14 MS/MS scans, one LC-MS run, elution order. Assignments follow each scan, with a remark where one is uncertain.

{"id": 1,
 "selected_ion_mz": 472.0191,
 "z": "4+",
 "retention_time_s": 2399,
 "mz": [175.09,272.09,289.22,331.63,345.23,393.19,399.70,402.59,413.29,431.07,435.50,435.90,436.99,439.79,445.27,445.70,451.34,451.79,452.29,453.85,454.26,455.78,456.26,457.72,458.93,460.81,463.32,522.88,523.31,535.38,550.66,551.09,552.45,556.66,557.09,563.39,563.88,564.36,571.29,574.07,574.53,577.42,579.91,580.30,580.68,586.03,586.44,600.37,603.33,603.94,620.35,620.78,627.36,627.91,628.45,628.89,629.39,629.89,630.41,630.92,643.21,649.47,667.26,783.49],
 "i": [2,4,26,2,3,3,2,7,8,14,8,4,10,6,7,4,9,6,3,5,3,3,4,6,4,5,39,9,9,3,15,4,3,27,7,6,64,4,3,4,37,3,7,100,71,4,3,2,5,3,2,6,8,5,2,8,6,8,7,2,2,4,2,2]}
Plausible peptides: no reliable match

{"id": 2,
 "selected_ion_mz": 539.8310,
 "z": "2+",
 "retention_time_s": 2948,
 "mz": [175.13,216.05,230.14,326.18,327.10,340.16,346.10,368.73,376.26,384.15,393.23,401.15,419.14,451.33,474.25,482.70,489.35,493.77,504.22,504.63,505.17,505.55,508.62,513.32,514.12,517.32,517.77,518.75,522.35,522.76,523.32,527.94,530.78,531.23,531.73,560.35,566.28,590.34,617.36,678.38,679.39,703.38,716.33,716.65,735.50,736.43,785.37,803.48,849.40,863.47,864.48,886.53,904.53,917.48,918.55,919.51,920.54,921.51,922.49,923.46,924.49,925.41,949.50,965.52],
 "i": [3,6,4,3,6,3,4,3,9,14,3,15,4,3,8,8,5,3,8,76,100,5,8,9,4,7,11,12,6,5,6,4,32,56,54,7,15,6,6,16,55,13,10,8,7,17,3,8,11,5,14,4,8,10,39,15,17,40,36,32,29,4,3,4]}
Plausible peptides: {"[TMTpro]-ALAGVSTR": "90%"}
Elemental formula: C40[13C]7H84N12[15N]2O14; Calculated mass: 1077.6467 Da; Order not shown by the fragments: none
Marked peaks: y1 = 175.13 | y3-NH3 = 346.10 | b1 = 376.26 | b2 = 489.35 | precursor-H2O++ = 531.23 | precursor-NH3++ = 531.73 | b3 = 560.35 | y6 = 590.34 | b4 = 617.36 | y7 = 703.38 | b5 = 716.33 | b6-H2O = 785.37 | b6 = 803.48 | b7-H2O = 886.53 | b7 = 904.53

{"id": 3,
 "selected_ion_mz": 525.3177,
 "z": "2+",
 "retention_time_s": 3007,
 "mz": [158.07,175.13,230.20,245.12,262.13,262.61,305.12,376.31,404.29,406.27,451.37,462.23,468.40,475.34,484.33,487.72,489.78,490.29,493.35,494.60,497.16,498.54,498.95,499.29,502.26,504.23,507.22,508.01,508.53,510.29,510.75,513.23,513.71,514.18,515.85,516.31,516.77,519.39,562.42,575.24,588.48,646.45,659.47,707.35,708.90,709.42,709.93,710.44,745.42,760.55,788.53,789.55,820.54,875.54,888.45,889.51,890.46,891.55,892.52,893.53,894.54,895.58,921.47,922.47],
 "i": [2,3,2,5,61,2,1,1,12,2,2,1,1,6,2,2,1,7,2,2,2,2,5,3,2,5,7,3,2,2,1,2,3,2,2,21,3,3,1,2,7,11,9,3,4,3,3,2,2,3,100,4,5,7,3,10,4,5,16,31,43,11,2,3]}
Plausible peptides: {"[TMTpro]-VALAESR": "85%", "none of these": "15%"}
Elemental formula: C39[13C]7H81N11[15N]2O14; Calculated mass: 1048.6201 Da; Order not shown by the fragments: none
Marked peaks: y1 = 175.13 | y2-NH3 = 245.12 | y2 = 262.13 | b1 = 404.29 | b2 = 475.34 | precursor-H2O++ = 516.31 | b3 = 588.48 | y6 = 646.45 | b4 = 659.47 | a5 = 760.55 | b5 = 788.53 | b5 M+1 = 789.55 | b6 = 875.54

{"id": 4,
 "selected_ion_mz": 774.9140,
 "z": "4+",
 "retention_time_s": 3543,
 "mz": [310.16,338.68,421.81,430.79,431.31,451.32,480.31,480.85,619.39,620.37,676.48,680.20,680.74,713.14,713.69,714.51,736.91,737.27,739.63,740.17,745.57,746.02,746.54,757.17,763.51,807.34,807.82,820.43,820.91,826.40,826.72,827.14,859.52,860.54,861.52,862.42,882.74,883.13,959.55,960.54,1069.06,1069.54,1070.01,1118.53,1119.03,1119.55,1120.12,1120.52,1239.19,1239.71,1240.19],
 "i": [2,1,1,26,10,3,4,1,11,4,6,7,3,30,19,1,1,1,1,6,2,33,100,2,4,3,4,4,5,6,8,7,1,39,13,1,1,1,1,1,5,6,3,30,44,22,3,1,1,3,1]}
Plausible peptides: unknown

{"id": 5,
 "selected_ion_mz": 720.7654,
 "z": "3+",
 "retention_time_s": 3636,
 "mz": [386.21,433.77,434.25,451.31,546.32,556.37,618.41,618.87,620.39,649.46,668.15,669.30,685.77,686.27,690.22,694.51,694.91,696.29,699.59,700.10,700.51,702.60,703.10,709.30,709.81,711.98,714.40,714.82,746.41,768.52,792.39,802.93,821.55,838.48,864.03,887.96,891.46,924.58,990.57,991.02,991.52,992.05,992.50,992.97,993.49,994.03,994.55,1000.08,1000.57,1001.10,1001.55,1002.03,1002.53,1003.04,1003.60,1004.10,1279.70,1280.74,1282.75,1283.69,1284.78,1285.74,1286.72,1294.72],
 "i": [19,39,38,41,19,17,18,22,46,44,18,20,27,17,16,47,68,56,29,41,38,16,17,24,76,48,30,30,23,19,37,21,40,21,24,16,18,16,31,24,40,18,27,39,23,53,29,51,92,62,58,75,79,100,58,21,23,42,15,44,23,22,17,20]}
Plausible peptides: no reliable match

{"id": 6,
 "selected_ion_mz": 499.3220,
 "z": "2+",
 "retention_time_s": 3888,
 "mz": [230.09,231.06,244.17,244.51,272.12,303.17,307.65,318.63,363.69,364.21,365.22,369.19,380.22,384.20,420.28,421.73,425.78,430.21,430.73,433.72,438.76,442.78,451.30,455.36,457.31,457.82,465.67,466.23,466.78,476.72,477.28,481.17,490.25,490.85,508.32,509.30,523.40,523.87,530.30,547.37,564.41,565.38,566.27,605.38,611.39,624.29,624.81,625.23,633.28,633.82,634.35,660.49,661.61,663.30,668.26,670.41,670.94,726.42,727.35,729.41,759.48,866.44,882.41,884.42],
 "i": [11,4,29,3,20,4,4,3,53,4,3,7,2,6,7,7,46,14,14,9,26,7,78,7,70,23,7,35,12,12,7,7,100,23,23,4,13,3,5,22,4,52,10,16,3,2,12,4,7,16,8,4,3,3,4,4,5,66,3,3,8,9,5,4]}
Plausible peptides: unidentified

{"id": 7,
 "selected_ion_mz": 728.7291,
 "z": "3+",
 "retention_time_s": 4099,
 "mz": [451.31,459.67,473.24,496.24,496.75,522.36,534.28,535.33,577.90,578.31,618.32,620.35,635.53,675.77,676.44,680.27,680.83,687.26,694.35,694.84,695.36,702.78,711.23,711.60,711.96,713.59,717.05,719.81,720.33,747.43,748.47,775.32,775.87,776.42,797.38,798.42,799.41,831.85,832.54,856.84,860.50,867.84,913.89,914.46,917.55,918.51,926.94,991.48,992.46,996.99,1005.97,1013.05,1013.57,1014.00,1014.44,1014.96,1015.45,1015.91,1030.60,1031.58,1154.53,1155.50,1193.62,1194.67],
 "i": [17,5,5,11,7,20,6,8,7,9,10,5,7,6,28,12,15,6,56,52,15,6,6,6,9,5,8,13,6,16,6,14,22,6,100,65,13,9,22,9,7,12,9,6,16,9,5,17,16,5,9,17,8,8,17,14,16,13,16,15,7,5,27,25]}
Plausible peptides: no peptide assigned

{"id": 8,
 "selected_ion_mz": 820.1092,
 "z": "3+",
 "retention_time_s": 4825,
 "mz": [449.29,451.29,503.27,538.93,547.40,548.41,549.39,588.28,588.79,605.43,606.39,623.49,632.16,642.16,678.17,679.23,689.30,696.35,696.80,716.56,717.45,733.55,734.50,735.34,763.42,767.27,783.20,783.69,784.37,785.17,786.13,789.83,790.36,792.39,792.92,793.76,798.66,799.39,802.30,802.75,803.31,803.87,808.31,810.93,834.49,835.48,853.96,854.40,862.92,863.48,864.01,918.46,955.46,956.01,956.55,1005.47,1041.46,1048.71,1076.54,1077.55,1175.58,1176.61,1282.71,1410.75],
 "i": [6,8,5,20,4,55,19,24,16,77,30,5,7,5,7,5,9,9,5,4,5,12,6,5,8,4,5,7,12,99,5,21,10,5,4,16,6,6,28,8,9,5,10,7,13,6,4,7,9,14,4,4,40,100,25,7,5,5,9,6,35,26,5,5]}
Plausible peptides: no confident match

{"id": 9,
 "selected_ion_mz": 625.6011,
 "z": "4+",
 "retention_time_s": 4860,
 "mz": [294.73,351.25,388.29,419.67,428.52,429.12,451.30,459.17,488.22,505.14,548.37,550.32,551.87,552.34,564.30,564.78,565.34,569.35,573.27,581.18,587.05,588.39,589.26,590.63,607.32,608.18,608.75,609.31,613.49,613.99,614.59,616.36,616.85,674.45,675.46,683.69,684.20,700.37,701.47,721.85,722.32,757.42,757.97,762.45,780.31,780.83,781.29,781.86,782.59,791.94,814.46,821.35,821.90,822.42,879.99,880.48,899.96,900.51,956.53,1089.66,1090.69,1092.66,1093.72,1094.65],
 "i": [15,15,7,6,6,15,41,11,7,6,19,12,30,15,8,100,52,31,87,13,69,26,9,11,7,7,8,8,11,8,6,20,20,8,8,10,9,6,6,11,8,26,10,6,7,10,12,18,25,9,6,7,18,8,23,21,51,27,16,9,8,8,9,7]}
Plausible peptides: unassigned

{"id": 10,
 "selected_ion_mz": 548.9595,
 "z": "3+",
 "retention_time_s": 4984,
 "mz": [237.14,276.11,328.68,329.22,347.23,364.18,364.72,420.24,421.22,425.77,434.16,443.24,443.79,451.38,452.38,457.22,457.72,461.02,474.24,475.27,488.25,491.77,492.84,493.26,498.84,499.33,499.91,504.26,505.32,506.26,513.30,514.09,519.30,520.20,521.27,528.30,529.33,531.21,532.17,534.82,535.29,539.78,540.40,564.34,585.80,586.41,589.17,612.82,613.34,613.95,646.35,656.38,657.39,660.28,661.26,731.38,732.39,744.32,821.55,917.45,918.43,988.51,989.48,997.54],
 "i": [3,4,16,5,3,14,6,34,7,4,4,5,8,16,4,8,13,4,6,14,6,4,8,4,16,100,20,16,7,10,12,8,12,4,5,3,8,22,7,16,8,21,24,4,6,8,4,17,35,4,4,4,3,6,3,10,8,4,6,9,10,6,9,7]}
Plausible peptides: unassigned

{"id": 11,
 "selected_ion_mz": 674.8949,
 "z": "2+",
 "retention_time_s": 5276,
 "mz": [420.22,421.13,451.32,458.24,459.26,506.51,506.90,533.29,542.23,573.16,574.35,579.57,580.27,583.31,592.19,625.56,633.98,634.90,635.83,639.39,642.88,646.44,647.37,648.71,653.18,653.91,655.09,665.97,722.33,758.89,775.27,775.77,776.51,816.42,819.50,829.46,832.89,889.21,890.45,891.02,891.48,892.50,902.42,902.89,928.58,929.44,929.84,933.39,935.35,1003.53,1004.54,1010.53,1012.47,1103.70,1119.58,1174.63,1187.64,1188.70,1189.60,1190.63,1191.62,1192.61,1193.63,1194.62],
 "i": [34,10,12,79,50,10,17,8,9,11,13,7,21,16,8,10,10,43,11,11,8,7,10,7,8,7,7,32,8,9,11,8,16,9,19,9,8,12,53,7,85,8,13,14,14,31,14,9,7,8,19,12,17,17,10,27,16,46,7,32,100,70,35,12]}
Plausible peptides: unknown

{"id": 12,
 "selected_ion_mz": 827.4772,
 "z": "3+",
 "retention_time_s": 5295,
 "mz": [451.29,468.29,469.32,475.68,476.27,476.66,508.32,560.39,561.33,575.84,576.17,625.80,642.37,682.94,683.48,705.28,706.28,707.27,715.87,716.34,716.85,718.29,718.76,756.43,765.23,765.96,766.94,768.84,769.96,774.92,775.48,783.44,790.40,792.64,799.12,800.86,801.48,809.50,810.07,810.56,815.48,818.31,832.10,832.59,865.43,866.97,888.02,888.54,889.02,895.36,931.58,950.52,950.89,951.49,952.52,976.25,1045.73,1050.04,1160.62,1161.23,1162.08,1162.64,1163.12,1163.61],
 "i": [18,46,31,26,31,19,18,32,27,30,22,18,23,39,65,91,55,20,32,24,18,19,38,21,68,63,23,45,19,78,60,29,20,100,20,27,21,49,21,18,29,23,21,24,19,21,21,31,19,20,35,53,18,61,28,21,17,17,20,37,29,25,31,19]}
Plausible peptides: {"[TMTpro]-K[TMTpro]QLGDVDAILIPGGFGDR with an M+1 precursor": "25%", "[TMTpro]-MLRGDEVGALLAAHLVARGAR": "15%", "none of these": "60%"}
The evidence is split between these peptides.
Marked peaks for the leading candidate: b5++ = 575.84 | b7++ = 682.94 | y7 = 705.28 | b8++ = 718.76 | b9++ = 774.92 | y8-NH3 = 801.48 | y8 = 818.31 | b2 = 865.43 | b11++ = 888.54 | y9 = 931.58 | a3 = 950.52

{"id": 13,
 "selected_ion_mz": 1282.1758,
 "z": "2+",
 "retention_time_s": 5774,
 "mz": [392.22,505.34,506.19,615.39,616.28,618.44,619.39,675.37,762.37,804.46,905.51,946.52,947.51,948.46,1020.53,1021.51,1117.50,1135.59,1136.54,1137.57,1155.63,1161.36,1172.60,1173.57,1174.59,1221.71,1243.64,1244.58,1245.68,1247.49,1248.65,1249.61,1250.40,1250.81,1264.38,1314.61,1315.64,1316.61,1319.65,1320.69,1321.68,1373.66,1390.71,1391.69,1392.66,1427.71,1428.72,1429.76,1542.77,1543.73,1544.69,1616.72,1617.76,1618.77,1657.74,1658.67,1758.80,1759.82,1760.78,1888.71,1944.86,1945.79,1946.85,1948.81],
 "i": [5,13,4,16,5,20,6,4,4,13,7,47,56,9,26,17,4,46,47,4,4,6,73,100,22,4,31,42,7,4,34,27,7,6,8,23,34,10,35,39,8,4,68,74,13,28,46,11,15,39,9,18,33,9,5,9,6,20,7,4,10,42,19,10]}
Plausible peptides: {"[TMTpro]-SLIGETDDIAAPEPSFPFVPR with an M+1 precursor": "90%"}
Elemental formula: C111[13C]7H181N25[15N]2O36; Calculated mass: 2561.3338 Da; Order not shown by the fragments: P12-E13, P14-S15, P17-R21
Marked peaks: b1 = 392.22 | b2 = 505.34 | b2 M+1 = 506.19 | y5 = 615.39 | y5 M+1 = 616.28 | b3 = 618.44 | b3 M+1 = 619.39 | b4 = 675.37 | y6 = 762.37 | b5 = 804.46 | b6 = 905.51 | y8 = 946.52 | b7 = 1020.53 | b7 M+1 = 1021.51 | b8-H2O = 1117.50 | b8 = 1135.59 | y10-NH3 = 1155.63 | y10 = 1172.60 | y11 = 1243.64 | b9 = 1248.65 | b9 M+1 = 1249.61 | y12 = 1314.61 | b10 = 1319.65 | b11-NH3 = 1373.66 | b11 = 1390.71 | b11 M+1 = 1391.69 | y13 = 1427.71 | y14 = 1542.77 | b13 = 1616.72 | y15 = 1657.74 | y16 = 1758.80 | y18 = 1944.86

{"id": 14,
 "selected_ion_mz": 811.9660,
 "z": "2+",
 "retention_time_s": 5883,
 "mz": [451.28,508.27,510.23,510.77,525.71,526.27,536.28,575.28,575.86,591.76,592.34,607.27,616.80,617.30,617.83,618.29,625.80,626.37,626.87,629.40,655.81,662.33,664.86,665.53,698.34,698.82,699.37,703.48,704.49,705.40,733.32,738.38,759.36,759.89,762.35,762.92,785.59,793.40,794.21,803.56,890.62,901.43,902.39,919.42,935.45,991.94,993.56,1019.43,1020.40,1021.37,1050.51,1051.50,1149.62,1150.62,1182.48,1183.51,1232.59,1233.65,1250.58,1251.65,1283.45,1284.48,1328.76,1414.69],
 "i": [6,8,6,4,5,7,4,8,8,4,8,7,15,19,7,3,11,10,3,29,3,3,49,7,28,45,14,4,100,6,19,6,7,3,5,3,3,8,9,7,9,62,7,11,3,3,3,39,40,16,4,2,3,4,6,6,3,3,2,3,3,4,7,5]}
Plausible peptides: not identified

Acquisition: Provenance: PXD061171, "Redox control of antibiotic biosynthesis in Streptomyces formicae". The origin of the sample is Streptomyces formicae. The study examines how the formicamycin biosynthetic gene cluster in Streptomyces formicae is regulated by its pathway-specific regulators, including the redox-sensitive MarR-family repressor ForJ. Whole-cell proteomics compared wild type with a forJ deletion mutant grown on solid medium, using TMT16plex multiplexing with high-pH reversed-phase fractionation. The sample: material: whole-cell biomass; medium: SFM agar; time: 5 days growth. Proteins were proteolysed with trypsin. Fragmentation by CID; spectra measured on Orbitrap Eclipse. Expect fragment mass errors of up to 0.5 m/z.